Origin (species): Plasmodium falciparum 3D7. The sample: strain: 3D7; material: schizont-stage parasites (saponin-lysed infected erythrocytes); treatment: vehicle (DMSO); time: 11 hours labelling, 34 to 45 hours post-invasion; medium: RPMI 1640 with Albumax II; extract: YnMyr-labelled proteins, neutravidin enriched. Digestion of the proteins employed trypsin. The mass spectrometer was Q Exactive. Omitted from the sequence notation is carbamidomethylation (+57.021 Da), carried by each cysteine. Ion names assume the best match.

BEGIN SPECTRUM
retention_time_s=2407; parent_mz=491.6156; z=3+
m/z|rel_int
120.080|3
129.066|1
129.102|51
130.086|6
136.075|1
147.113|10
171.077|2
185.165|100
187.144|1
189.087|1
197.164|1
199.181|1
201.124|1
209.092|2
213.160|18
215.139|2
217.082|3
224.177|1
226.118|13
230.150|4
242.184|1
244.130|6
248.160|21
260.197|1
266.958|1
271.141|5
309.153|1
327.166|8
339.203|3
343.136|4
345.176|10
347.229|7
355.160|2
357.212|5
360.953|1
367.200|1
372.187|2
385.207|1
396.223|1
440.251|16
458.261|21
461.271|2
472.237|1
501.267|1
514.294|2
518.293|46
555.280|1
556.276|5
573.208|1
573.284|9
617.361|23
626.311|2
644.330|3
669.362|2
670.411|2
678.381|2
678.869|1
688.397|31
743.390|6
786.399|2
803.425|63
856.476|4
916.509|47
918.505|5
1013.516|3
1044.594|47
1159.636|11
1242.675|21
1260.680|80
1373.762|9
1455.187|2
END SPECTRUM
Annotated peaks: 147.113 y1 +K; 248.160 y2 +T; 347.229 y3 +V; 461.271 y4 +N; 518.293 y5 +G; 617.361 y6 +V; 688.397 y7 +A; 803.425 y8 +D; 916.509 y9 +L; 1044.594 y10 +K; 1159.636 y11 +D; 1260.680 y12 +T; 1373.762 y13 +I; 213.160 b2 +VI; 670.411 b6; 856.476 b8 +DA; 129.102 y1-H2O; 130.086 y1-NH3; 230.150 y2-H2O; 501.267 y5-NH3; 786.399 y8-NH3; 514.294 y10-NH3 2+; 1242.675 y12-H2O; 678.381 y13-H2O 2+; 678.869 y13-NH3 2+; 185.165 a2; 187.144 internal IT-CO; 189.087 internal TD-CO; 201.124 internal VT; 215.139 internal IT; 217.082 internal TD; 242.184 internal KL; 244.130 internal DK; 271.141 internal VGN; 327.166 internal TDK-H2O; 345.176 internal TDK; 357.212 internal DKL; 372.187 internal GNVT; 458.261 internal ITDK; 472.237 internal DKLD
Suggested sequence: VITDKLDAVGNVTK
P(correct): 99%
Other contenders: none in contention
Monoisotopic mass: 1471.8246 Da | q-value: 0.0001 | Protein match: H(+)-exporting diphosphatase (PF3D7_1235200, Q8I570) | Species: Plasmodium falciparum | Residues the ladder does not order: none